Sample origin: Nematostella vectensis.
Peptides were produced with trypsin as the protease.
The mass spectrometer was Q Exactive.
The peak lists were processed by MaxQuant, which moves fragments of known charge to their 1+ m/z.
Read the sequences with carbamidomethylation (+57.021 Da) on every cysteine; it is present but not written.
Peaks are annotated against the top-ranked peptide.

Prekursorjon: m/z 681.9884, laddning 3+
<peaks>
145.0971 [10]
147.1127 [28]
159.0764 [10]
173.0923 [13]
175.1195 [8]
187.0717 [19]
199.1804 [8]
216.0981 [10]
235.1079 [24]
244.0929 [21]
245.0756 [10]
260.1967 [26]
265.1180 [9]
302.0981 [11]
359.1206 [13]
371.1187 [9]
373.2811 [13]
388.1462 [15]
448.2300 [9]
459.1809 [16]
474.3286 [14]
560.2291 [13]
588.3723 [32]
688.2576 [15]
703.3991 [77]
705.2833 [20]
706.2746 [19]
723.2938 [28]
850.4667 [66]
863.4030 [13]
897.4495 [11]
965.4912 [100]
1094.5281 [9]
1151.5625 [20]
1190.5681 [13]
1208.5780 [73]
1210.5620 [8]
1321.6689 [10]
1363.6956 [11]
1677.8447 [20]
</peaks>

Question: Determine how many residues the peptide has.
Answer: 19 residues.

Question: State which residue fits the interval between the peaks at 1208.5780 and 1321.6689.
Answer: The separation is 113.0909, consistent with leucine or isoleucine (L/I) at residue mass 113.0841.

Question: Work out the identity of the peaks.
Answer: y1 (147.11) | y2 (260.20) | y3 (373.28) | y4 (474.33) | y5 (588.37) | y6 (703.40) | y7 (850.47) | y8 (965.49) | y9 (1094.53) | y10 (1151.56) | y11 (1208.58) | y12 (1321.67) | b2 (173.09) | b5 (459.18) | b6 (560.23) | b7 (723.29) | y11-H2O (1190.57) | b7-H2O (705.28) | b7-NH3 (706.27) | a2 (145.10) | internal GE-CO (159.08) | internal GE (187.07) | internal TN (216.10) | internal GGE (244.09) | internal ED (245.08) | internal TY (265.12) | internal GED (302.10) | internal GGED (359.12) | internal TNGD (388.15)

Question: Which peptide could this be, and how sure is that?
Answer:
1. ATNGDTYLGGEDFDNTLLK | 0.99